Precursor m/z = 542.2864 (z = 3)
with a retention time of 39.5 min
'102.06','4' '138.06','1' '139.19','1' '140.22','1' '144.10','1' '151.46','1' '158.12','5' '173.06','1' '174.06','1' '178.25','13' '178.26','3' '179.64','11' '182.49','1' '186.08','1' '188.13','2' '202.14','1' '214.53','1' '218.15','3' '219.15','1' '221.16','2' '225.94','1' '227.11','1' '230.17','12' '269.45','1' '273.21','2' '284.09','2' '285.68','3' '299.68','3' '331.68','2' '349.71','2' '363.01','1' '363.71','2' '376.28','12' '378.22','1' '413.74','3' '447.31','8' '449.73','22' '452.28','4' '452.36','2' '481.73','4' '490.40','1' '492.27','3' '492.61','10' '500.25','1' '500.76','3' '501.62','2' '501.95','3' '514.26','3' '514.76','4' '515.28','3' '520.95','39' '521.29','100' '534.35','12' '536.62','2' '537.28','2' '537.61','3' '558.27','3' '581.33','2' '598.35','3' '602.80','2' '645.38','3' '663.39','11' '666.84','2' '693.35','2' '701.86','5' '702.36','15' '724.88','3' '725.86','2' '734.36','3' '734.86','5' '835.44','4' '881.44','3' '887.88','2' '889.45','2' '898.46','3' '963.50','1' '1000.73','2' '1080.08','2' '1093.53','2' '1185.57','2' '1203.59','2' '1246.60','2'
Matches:
1. [TMT6plex]-RM[Oxidation]EQGDESAK[TMT6plex] (0.90)
Precursor mass error: +5.0 ppm
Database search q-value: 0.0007
From protein: RNA polymerase sigma factor SigA (sigA, B8FTY1)
Taxon: Desulfitobacterium hafniense
Observed mass: 1623.837 Da
Order taken from the database: R1-E3, G5-D6
Marked peaks: 102.06 immonium E, 230.17 cleaved tag, 331.68 b3++, 376.28 y1, 447.31 y2, 481.73 b6++, 520.95 precursor-CH4SO+++, 534.35 y3, 536.62 precursor-NH3+++, 598.35 b3-CH4SO, 645.38 y4-H2O, 663.39 y4, 835.44 y6, 898.46 b6-CH4SO, 963.50 y7, 1185.57 b9-CH4SO

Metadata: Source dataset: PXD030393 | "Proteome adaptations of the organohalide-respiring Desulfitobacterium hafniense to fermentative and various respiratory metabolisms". Source species: Desulfitobacterium hafniense DCB-2. Proteolysis was carried out with trypsin. Fragmentation by HCD; spectra measured on Orbitrap Fusion Lumos.